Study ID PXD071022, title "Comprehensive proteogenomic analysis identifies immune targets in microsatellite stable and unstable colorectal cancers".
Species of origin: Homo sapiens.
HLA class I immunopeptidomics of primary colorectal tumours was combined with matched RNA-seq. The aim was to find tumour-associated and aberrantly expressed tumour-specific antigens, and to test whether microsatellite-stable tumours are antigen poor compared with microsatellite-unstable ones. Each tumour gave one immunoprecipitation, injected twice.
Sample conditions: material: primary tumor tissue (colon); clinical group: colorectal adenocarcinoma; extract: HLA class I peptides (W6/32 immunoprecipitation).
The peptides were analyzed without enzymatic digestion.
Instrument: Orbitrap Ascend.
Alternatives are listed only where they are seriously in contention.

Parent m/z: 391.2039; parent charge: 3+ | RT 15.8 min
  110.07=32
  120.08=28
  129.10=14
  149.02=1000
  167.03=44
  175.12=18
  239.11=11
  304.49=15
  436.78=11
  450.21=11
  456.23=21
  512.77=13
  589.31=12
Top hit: FIHNAEERR - probable, 90%
PTMs: none
Formula: C50H78N18O15
Error: +0.4 ppm
Cleavages seen: 4 of 8
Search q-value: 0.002
Protein match: mRNA decay activator protein ZFP36L1 (ZFP36L1, Q07352)
Protein positions: 175-183
Organism: Homo sapiens
Order not shown by the fragments: H3-A5, E6-R8
Ions assigned:
110.07,immonium H
120.08,immonium F
175.12,y1
304.49,y7 3+
456.23,y7 2+
512.77,y8 2+
589.31,y4